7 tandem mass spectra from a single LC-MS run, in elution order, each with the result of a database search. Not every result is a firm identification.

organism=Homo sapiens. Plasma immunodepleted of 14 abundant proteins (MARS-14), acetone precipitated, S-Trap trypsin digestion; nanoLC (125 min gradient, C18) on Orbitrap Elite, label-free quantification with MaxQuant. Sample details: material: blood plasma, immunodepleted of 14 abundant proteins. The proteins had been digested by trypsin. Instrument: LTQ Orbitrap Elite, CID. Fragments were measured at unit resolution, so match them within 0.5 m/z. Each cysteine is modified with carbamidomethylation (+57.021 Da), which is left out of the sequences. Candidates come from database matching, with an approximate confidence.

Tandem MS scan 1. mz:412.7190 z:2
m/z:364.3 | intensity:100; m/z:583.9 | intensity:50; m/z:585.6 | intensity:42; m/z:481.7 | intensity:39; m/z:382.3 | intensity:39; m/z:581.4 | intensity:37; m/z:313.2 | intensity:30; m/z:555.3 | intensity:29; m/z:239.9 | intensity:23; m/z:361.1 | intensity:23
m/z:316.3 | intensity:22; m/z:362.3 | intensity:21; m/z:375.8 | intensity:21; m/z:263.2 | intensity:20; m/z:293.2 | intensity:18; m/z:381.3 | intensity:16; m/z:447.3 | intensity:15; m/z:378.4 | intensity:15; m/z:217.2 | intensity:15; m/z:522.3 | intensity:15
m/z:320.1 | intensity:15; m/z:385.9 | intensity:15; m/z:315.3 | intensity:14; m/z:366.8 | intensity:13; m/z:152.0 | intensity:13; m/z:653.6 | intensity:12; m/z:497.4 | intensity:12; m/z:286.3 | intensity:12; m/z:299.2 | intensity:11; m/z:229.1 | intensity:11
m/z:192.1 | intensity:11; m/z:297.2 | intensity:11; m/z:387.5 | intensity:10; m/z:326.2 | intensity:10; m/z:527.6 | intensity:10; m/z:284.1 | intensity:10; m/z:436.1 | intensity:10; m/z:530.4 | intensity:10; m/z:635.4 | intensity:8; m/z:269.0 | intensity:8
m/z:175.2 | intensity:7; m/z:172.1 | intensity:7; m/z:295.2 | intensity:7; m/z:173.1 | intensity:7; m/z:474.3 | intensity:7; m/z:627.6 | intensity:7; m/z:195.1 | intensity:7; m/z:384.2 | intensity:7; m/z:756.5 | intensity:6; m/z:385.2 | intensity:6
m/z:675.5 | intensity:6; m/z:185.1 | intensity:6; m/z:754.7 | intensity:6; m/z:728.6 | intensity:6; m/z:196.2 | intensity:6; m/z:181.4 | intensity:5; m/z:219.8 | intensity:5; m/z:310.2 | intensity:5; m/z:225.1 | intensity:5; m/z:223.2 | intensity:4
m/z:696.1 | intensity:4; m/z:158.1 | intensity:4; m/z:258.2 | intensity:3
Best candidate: unidentified

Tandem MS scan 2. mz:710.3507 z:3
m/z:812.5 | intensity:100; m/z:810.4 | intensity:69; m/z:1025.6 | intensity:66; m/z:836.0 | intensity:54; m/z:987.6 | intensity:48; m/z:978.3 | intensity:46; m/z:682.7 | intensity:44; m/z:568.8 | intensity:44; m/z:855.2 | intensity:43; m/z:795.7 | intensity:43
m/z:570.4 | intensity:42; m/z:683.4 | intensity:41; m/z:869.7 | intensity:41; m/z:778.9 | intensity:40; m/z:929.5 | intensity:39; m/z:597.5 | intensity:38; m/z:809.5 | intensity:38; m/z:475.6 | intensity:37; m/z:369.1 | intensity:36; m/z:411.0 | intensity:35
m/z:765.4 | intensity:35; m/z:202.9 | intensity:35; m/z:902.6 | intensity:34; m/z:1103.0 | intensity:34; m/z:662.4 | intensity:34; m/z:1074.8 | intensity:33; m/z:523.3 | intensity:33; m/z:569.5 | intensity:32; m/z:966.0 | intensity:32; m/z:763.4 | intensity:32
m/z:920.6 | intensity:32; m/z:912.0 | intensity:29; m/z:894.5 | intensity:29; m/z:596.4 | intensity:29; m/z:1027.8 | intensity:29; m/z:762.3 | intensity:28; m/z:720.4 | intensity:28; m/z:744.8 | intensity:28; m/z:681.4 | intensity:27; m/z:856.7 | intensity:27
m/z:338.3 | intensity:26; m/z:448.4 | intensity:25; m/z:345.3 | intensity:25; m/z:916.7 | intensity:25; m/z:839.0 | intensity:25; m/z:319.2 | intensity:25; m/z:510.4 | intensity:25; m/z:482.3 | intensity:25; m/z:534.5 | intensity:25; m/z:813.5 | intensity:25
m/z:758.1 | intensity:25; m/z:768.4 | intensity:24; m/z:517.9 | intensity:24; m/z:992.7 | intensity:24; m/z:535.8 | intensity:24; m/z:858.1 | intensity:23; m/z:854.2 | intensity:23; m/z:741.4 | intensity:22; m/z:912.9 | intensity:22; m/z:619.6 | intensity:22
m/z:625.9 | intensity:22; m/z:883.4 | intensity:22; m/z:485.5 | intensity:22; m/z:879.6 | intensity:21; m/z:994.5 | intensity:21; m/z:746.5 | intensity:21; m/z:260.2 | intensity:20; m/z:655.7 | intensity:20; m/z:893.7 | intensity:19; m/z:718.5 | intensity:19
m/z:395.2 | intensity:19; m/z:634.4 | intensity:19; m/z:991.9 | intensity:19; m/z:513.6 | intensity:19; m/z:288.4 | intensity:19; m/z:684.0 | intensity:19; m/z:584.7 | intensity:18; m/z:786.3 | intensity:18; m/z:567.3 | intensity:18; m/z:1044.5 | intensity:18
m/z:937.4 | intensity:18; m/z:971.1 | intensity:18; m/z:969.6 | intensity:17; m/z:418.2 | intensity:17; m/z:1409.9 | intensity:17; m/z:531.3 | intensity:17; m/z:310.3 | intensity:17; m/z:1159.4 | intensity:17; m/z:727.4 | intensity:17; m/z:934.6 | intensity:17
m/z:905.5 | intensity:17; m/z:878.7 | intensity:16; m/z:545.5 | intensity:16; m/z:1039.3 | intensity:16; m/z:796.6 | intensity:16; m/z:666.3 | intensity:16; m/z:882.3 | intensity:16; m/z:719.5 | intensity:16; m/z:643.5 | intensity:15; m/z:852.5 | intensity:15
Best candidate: not identified

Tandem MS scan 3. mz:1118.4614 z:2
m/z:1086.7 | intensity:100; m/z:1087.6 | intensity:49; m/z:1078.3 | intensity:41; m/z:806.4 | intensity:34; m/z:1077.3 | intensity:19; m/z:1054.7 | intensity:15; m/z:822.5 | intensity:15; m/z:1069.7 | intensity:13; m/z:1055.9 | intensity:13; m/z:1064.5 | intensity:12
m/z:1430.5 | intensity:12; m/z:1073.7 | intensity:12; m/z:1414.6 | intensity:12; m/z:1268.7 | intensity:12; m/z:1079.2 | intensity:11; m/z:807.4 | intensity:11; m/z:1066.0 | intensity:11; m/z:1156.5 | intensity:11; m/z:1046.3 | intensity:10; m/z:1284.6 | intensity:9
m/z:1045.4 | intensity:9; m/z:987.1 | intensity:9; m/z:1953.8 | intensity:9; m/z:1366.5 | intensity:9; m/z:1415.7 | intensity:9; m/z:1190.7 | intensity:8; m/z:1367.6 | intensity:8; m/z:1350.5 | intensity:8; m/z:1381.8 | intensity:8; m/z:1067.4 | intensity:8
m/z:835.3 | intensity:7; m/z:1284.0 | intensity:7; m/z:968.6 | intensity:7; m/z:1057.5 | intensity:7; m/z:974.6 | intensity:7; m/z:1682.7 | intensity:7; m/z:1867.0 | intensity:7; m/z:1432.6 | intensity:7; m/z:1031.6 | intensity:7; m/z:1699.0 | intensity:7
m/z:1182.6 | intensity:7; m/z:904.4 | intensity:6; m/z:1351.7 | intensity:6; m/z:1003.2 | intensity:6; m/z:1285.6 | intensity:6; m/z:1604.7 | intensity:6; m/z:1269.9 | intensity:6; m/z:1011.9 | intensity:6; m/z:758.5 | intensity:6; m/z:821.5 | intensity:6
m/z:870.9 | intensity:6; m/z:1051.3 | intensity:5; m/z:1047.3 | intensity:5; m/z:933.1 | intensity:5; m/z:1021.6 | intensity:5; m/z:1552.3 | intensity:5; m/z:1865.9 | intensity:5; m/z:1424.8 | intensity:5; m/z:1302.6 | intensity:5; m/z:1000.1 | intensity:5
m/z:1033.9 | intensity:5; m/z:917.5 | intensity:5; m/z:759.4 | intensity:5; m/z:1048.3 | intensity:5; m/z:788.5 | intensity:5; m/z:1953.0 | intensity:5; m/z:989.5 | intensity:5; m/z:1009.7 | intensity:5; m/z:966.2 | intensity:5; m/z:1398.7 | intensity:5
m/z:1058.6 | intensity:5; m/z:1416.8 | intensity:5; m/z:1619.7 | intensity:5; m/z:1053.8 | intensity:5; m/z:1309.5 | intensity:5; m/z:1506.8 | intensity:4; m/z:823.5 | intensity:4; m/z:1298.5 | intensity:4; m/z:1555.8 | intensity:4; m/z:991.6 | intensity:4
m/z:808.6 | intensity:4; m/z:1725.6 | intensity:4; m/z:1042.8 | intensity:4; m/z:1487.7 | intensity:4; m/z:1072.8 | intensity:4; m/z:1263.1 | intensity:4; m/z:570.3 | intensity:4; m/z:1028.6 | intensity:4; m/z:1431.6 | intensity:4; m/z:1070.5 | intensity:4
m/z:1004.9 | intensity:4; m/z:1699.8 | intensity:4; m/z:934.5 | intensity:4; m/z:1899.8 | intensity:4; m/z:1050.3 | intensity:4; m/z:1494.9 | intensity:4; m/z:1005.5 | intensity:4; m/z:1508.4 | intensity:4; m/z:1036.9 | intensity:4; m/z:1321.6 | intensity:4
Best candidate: M[+15.9949]HSMNGFM[+15.9949]YGNQPGLTMCK
Probability: 0.65
Lower-ranked matches: MHSM[+15.9949]NGFM[+15.9949]YGNQPGLTMCK, 0.20
The fragments leave the site open.
Fragment assignments under the best match: 788.5 y7-H2O, 806.4 y7, 807.4 y7 M+1, 821.5 b7, 917.5 y8-NH3, 934.5 y8, 1031.6 y9-NH3, 1045.4 y18(2+) or b18(2+), 1268.7 y11, 1269.9 y11 M+1, 1284.6 b11-H2O, 1302.6 b11, 1430.5 b12, 1431.6 b12 M+1, 1619.7 y14

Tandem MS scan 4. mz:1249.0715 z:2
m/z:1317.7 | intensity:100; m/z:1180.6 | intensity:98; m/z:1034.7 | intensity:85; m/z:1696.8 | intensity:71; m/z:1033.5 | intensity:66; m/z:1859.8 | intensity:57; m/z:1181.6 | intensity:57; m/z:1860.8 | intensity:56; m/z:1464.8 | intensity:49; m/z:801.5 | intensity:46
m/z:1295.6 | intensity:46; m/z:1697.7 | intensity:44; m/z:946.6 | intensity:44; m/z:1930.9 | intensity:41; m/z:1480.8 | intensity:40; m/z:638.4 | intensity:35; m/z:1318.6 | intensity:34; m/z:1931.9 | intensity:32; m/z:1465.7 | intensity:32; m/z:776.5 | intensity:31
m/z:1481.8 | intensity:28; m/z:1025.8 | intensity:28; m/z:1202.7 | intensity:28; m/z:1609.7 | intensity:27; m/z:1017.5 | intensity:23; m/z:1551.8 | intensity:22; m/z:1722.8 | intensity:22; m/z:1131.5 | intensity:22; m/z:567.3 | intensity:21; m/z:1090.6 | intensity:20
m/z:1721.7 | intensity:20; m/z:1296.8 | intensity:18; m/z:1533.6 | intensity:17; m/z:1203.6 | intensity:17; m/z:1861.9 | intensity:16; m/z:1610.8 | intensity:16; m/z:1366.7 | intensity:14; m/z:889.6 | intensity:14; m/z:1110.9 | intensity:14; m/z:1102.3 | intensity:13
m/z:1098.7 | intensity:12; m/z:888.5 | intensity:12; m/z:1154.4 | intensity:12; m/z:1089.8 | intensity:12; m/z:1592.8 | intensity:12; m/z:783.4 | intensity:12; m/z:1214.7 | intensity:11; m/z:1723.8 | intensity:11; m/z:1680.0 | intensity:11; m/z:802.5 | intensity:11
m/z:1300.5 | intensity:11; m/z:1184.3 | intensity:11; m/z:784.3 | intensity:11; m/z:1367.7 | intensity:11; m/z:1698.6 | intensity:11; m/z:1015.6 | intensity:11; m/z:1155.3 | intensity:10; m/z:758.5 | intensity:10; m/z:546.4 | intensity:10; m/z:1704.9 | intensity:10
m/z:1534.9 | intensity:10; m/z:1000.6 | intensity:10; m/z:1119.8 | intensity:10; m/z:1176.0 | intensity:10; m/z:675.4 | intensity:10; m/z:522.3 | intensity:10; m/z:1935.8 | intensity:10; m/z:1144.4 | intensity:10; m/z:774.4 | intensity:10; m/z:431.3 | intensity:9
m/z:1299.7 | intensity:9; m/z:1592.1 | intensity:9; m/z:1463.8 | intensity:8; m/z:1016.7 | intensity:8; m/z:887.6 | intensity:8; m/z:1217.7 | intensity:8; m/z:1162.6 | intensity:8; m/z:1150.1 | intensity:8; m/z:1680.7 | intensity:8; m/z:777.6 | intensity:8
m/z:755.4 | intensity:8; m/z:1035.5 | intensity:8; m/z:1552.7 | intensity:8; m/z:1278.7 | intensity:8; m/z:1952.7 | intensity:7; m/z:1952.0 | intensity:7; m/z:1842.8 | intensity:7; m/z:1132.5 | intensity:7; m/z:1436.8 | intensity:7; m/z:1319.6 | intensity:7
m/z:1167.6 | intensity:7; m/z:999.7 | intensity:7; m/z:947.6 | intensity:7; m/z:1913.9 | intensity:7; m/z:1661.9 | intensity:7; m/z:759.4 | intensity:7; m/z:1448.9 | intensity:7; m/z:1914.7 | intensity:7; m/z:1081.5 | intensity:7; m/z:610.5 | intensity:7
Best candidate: MGIQHAYSENADFSGLTEDNGLK
Probability: 0.99
Calculated mass: 2496.1227 Da
Precursor mass error: +2.3 ppm
Fragment assignments: 431.3 y4, 546.4 y5, 567.3 b5, 610.5 a6, 638.4 b6, 675.4 y6, 758.5 y7-H2O, 776.5 y7, 777.6 y7 M+1, 783.4 b7-H2O, 801.5 b7, 802.5 b7 M+1, 888.5 b8, 889.6 y8, 946.6 y9, 947.6 y9 M+1, 1000.6 b9-NH3, 1015.6 y10-H2O, 1016.7 y10-H2O M+1, 1017.5 b9, 1033.5 y10, 1034.7 y19(2+), 1098.7 y20(2+), 1131.5 b10, 1132.5 b10 M+1, 1162.6 y11-H2O, 1180.6 y11, 1181.6 y11 M+1, 1202.7 b11, 1203.6 b11 M+1, 1278.7 y12-NH3, 1295.6 y12, 1296.8 y12 M+1, 1299.7 b12-H2O, 1300.5 b12-NH3, 1317.7 b12, 1318.6 b12 M+1, 1366.7 y13, 1367.7 y13 M+1, 1464.8 b13, 1465.7 b13 M+1, 1480.8 y14, 1481.8 y14 M+1, 1533.6 b14-H2O, 1551.8 b14, 1552.7 b14 M+1, 1592.8 y15-NH3, 1609.7 y15, 1610.8 y15 M+1, 1696.8 y16, 1697.7 y16 M+1, 1704.9 b16-NH3, 1721.7 b16, 1722.8 b16 M+1, 1842.8 y17-NH3, 1859.8 y17, 1860.8 y17 M+1, 1913.9 y18-NH3, 1930.9 y18, 1931.9 y18 M+1, 1952.0 b18

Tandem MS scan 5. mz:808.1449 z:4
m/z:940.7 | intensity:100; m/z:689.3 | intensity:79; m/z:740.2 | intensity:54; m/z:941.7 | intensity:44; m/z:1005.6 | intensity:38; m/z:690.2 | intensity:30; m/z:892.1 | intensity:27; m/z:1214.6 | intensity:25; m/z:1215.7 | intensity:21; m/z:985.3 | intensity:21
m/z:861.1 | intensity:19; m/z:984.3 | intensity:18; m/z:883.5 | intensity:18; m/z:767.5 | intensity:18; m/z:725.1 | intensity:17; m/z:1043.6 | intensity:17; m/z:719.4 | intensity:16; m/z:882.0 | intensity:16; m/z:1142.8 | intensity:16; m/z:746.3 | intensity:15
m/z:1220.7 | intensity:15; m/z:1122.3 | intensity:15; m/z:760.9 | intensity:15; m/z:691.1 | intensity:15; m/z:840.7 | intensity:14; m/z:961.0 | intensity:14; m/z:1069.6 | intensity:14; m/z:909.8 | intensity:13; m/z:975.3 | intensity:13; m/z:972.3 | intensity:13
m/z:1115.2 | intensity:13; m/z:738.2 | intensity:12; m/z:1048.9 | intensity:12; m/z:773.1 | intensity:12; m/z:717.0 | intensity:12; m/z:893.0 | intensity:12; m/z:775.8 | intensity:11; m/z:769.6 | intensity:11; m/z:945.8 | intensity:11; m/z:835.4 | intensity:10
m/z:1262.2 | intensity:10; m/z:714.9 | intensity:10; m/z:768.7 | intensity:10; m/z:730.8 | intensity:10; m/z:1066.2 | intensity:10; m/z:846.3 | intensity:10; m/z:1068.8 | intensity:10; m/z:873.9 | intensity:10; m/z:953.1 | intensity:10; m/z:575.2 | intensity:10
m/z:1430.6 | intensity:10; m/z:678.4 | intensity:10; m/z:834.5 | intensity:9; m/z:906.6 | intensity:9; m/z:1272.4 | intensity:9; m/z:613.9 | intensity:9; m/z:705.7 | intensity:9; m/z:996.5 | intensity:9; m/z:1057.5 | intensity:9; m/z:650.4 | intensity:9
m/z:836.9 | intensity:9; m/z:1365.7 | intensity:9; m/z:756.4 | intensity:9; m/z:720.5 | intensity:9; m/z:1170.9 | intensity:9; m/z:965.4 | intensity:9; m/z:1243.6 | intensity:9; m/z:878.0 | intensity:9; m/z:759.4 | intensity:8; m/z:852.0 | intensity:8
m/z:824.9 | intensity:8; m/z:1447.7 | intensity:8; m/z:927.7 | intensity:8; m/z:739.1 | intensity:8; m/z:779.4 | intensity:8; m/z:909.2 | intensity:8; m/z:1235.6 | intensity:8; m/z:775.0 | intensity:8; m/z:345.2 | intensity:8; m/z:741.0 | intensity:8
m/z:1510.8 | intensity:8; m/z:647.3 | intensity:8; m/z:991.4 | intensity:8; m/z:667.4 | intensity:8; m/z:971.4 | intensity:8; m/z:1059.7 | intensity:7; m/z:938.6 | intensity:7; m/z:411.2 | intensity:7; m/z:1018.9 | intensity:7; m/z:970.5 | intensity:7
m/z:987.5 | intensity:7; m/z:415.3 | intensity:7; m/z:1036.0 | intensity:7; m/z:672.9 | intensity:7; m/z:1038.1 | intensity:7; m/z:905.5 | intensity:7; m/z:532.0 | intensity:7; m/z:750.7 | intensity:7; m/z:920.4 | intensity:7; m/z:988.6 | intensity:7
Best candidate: WSHPPSCIKTDCLSLPSFENAIPMGEKK
Probability: 0.99
Calculated mass: 3228.5406 Da
Precursor mass error: +3.1 ppm
Fragment assignments: 345.2 y6(2+), 411.2 b3, 575.2 y5-NH3, 689.3 y6, 690.2 y6 M+1, 835.4 b14(2+), 892.1 b15(2+), 940.7 b16(2+) or y25(3+), 961.0 y17(2+), 965.4 b8, 970.5 y9-NH3, 984.3 b17(2+), 987.5 y9, 1018.9 y18(2+), 1057.5 b18(2+), 1122.3 b19(2+), 1214.6 b21(2+), 1262.2 b22-H2O(2+), 1447.7 y13

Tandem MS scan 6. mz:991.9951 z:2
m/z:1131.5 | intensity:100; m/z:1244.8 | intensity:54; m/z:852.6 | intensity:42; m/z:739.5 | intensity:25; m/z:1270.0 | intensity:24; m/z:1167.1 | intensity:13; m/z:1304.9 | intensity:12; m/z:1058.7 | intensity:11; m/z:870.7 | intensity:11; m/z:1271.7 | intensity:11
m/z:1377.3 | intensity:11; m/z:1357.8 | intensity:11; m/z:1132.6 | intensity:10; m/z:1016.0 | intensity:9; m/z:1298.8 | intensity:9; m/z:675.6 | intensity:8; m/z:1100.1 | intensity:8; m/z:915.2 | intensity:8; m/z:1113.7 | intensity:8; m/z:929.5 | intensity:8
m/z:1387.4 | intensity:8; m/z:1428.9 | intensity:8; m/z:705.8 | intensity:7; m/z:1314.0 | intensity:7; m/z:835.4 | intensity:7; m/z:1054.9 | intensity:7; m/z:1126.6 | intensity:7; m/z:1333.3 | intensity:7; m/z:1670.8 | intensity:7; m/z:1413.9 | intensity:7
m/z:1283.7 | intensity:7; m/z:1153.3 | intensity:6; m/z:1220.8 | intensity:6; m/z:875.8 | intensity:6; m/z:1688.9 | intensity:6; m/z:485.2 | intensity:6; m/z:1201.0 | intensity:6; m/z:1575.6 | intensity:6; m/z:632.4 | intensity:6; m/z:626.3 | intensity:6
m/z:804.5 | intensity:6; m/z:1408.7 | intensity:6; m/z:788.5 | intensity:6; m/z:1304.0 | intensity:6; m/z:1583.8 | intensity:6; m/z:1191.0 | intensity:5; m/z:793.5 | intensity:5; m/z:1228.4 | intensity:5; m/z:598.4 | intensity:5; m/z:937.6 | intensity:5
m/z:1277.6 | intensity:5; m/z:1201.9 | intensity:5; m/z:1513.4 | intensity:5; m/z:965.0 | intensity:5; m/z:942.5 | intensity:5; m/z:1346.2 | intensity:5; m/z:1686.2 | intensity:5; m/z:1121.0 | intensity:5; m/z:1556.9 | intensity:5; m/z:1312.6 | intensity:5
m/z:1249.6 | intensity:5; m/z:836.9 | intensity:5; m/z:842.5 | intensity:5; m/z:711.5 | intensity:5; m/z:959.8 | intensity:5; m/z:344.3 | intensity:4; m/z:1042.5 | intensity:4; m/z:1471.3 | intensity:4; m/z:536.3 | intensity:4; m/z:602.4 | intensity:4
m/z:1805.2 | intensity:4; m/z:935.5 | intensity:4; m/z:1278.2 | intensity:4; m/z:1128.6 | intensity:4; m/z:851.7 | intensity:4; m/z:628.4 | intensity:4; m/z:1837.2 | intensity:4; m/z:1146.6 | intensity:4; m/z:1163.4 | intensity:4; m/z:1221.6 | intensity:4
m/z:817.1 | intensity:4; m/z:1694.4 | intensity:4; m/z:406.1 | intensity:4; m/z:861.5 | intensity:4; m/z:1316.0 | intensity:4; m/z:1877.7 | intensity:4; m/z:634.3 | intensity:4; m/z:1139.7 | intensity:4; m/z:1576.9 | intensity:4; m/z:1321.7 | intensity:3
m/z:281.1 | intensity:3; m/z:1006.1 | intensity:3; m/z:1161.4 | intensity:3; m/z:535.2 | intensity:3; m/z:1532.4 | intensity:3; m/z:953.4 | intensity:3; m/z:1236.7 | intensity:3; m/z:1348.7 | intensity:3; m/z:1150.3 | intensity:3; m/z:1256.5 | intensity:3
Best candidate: M[+15.9949]FIFAILPDGEVVGDSEK
Probability: 0.99
Calculated mass: 1981.9707 Da
Precursor mass error: +2.5 ppm
Fragment assignments: 535.2 y5, 598.4 a5, 626.3 b5, 634.3 y6, 711.5 a6, 739.5 b6, 852.6 b7, 1113.7 y11-H2O, 1131.5 y11, 1132.6 y11 M+1, 1244.8 y12, 1357.8 y13, 1428.9 y14, 1688.9 y16

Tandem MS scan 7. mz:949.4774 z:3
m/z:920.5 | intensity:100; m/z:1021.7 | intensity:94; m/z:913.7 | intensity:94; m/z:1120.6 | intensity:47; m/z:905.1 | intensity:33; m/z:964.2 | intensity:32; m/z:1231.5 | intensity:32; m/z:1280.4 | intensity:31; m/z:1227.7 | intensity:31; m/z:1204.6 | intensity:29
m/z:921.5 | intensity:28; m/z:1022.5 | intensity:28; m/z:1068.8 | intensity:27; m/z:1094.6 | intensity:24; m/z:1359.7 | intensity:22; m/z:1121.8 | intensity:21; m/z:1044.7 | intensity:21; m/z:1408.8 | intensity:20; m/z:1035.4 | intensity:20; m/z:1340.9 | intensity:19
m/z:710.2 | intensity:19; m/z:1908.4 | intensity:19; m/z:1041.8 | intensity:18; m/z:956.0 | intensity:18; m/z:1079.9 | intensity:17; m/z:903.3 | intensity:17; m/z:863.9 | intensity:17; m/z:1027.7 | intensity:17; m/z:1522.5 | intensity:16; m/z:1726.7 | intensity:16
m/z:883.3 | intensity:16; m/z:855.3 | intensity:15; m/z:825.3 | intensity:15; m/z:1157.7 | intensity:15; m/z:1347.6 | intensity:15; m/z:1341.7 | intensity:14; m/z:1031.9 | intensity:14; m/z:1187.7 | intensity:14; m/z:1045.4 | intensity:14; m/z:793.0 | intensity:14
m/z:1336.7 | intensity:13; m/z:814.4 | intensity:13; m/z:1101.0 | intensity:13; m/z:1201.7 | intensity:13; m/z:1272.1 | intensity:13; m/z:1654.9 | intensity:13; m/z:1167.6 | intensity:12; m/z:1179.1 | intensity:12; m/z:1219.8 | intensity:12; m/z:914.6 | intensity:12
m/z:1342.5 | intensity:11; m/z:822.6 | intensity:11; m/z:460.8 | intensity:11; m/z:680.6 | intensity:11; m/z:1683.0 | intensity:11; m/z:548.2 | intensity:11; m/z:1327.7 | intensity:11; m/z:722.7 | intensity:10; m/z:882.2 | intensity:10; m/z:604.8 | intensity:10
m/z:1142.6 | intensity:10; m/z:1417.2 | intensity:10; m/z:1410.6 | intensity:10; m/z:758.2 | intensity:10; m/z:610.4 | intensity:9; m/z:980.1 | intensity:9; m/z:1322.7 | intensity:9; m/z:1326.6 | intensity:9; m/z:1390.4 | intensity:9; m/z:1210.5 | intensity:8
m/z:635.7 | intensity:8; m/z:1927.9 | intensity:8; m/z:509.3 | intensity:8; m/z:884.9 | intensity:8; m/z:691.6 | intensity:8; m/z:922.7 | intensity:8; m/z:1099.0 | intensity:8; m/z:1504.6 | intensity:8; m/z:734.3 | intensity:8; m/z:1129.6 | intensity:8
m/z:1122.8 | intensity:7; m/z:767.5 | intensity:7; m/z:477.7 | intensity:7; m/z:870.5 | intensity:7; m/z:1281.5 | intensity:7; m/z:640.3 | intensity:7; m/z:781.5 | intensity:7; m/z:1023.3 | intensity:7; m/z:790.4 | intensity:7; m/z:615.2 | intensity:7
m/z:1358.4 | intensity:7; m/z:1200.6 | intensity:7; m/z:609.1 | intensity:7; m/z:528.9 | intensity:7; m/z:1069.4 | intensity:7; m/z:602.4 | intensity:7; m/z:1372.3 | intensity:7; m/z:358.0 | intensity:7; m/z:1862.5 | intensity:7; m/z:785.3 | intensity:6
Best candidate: ANLSSQALQMSLDYGFVTPLTSM[+15.9949]SIR
Probability: 0.90
Calculated mass: 2845.3990 Da
Precursor mass error: +4.0 ppm
Fragment assignments: 460.8 y8(2+), 680.6 b13(2+), 710.2 y6, 767.5 b8-H2O, 781.5 b15-H2O(2+), 785.3 b8, 790.4 b15(2+), 863.9 b16(2+), 913.7 b17(2+), 920.5 y8, 921.5 y8 M+1, 964.2 b18(2+), 1021.7 y9, 1022.5 y9 M+1, 1031.9 y18(2+), 1044.7 b10, 1069.4 b20(2+), 1120.6 y10, 1121.8 y10 M+1, 1187.7 y21(2+), 1227.7 b23-H2O(2+) or b12-NH3, 1231.5 y22(2+), 1280.4 b24(2+), 1327.7 b25-H2O(2+), 1336.7 b25(2+), 1359.7 b13, 1504.6 b14-H2O, 1726.7 b16